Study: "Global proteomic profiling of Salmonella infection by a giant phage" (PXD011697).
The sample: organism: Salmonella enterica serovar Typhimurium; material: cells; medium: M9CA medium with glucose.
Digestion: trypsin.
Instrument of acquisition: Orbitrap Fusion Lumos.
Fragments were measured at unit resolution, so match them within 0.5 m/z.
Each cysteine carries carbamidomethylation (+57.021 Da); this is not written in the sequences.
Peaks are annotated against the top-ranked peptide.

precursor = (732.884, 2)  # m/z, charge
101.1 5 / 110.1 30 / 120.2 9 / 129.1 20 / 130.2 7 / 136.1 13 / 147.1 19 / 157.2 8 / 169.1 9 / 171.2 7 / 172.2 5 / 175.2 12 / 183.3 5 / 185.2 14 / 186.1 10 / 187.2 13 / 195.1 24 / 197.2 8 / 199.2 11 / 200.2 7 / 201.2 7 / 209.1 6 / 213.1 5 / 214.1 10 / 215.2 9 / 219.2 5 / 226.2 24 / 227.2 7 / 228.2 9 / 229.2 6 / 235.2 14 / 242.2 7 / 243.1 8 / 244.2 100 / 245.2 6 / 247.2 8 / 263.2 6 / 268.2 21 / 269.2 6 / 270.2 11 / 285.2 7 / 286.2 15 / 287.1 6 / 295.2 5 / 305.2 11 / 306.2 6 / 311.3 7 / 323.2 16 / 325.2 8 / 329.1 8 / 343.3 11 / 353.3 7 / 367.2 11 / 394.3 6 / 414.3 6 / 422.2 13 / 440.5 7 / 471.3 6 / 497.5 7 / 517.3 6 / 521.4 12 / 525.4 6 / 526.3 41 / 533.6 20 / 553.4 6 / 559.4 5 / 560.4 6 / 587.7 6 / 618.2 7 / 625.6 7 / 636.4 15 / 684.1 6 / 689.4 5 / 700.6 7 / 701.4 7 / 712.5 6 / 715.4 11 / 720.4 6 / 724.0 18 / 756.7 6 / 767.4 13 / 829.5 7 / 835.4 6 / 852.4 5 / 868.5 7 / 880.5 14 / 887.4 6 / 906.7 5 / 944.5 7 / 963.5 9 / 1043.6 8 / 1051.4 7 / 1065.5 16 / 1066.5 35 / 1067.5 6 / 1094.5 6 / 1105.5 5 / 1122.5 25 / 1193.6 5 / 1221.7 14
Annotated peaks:
y1	147.1
y2	244.2
y3	343.3
y4	414.3
y5	471.3
y8	829.5
y9	944.5
y10	1043.6
b2	195.1
b3	323.2
b4	422.2
b5	521.4
b6	636.4
b7	767.4
b8	880.5
b10	1051.4
b10²⁺	526.3
b11	1122.5
b12	1221.7
y1-H2O	129.1
y2-H2O	226.2
y3-H2O	325.2
b3-H2O	305.2
b6-H2O	618.2
b11-NH3	1105.5
a3	295.2
a4	394.3
a8	852.4
a12	1193.6
precursor-H2O²⁺	724.0
Best match: HGQVVDMLNGAVPK (prob. 0.99)
Elemental formula: C63H105N19O19S
Calculated mass: 1463.7555 Da
Share of listed intensity explained: 43%
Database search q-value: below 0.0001
Measured neutral mass: 1463.753 Da